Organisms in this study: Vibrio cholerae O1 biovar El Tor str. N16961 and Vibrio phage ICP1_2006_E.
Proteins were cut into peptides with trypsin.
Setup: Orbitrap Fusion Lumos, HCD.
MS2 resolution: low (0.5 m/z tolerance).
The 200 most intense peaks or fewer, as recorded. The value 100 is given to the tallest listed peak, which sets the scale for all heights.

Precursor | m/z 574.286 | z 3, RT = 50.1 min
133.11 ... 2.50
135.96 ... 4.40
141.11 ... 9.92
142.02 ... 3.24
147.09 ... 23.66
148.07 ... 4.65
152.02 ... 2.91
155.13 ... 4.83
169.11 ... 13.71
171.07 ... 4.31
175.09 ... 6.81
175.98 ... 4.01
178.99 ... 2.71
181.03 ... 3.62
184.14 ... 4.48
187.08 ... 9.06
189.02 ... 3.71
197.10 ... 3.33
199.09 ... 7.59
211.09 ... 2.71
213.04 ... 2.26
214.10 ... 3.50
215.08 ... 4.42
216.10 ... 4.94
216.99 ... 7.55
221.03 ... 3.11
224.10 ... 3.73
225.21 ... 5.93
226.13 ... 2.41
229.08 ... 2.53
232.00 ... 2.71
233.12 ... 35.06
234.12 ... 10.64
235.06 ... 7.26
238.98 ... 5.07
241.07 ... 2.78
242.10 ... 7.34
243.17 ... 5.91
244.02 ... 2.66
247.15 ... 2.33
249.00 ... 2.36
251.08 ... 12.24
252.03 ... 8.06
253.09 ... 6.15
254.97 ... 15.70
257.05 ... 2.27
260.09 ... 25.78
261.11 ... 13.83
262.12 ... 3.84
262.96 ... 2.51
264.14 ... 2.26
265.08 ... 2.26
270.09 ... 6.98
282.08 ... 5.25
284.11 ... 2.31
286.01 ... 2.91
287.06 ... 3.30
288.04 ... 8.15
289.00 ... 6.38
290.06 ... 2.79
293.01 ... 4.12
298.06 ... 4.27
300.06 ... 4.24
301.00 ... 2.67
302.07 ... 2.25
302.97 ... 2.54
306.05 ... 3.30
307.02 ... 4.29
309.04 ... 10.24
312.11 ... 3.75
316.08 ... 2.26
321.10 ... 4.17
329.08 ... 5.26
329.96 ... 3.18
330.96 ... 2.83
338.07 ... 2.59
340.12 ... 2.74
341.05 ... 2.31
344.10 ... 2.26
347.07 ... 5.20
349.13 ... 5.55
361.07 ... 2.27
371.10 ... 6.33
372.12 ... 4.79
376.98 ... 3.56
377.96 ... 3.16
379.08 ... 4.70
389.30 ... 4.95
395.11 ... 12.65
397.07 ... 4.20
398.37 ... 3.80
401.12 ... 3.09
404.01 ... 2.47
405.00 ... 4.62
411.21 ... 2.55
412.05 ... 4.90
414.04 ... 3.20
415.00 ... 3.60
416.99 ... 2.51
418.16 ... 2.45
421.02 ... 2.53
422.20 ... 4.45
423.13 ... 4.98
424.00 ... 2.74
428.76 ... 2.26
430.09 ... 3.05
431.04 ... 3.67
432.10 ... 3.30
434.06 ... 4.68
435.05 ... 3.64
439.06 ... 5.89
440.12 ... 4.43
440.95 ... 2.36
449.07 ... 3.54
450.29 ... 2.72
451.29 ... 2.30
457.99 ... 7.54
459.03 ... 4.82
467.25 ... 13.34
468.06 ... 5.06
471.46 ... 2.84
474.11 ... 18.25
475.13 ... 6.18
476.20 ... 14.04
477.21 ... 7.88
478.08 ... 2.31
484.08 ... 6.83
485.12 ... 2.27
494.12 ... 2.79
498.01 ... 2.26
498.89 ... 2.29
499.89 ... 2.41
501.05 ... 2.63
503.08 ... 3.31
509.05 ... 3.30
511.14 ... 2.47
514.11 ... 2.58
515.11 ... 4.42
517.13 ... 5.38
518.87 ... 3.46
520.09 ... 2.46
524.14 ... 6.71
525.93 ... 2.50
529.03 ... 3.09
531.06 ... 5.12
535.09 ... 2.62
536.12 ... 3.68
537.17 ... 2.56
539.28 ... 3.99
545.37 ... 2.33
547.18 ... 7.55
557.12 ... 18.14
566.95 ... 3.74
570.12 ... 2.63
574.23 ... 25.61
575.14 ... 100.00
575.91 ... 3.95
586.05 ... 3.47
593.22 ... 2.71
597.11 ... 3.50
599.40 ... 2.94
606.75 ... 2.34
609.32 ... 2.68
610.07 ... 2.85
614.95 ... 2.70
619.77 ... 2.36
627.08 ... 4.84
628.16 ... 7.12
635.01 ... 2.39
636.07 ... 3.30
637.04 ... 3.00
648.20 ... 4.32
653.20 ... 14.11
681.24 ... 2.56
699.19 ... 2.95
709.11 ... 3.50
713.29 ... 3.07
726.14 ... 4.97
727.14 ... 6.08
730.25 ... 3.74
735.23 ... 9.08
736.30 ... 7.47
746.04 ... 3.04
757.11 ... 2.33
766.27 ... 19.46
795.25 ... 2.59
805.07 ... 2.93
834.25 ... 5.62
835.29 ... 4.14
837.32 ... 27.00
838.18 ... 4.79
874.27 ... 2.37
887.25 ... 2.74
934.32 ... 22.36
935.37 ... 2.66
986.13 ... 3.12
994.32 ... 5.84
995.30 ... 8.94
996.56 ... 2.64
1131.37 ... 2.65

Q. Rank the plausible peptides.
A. LFTNNHC(cam)VSTASELK
How sure: confident, 99%

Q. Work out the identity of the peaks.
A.
147.09,y1
233.12,a2
242.10,y2-H2O
260.09,y2
344.10,b3-H2O
476.20,y4 or b4
547.18,y5
887.25,b7